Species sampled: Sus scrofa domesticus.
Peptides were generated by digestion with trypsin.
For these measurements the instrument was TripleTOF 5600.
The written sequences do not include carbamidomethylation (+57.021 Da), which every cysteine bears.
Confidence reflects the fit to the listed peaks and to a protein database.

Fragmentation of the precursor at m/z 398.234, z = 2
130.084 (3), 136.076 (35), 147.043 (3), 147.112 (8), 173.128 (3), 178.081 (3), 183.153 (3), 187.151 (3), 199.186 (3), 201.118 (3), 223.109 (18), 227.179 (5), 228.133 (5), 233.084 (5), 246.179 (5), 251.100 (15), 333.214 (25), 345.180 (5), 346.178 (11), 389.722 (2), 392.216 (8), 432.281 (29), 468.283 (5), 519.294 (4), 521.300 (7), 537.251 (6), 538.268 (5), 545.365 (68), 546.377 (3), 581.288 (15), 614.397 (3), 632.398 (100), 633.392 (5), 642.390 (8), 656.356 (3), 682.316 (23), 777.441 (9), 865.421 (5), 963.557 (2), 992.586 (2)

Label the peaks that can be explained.
| m/z | ion |
|---|---|
| 632.398 | y6 |
| 545.365 | y5 |
| 136.076 | immonium Y |
| 432.281 | y4 |
| 333.214 | y3 |
| 223.109 | a2 |
| 251.100 | b2 |
| 346.178 | b3-H2O |
| 147.112 | y1 |
| 246.179 | y2 |
| 130.084 | y1-NH3 |
| 389.722 | prec-NH3 2+ |

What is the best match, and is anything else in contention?
YSLVSVK, 0.99

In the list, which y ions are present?
y1, y2, y3, y4, y5 and y6.

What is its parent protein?
A-kinase anchor 110kDa C-terminal domain-containing protein (A0A8D1C9E9), residues 405 to 411 (shared; other genes: 23).

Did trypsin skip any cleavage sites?
No.